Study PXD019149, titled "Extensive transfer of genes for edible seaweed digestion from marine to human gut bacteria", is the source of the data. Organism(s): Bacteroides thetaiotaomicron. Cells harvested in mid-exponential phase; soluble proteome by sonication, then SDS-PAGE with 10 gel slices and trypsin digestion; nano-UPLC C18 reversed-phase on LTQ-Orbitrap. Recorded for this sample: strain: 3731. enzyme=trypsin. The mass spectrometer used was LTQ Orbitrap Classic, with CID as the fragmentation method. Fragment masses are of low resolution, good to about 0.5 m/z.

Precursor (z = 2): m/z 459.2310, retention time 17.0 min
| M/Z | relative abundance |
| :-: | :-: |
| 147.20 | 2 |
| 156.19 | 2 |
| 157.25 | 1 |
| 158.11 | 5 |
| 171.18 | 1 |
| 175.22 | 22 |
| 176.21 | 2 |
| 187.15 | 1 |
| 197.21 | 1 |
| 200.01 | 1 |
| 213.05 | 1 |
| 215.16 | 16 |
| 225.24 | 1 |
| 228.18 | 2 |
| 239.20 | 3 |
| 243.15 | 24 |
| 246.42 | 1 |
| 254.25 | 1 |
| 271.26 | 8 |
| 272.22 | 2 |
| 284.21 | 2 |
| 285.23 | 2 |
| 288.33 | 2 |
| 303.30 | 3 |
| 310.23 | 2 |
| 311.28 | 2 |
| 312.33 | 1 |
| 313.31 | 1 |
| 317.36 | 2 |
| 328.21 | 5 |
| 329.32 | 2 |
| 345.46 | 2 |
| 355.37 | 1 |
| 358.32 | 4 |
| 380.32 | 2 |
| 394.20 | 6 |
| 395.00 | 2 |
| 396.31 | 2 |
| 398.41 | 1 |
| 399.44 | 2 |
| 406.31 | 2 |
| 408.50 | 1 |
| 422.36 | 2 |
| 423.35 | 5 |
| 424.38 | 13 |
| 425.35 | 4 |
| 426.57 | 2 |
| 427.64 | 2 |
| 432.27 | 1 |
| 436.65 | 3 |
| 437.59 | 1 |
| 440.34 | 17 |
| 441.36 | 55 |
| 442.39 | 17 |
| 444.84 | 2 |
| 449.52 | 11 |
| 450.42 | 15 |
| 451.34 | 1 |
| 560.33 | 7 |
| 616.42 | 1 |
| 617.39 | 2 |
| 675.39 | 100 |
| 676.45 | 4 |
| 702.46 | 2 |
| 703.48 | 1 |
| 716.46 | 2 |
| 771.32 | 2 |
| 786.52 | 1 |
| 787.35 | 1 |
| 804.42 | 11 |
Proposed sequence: IEDGADAVK, 0.99
Mods: none
Elemental formula: C38H64N10O16
Matched intensity: 43%
Cleavages seen: 4 of 8
Neutral mass: 916.447 Da
Peaks accounted for:
| m/z | ion |
|---|---|
| 560.33 | y6 |
| 675.39 | y7 |
| 804.42 | y8 |
| 243.15 | b2 |
| 358.32 | b3 |
| 771.32 | b8 |
| 215.16 | a2 |
| 450.42 | precursor-18^2 |
| 676.45 | y7 iso1 |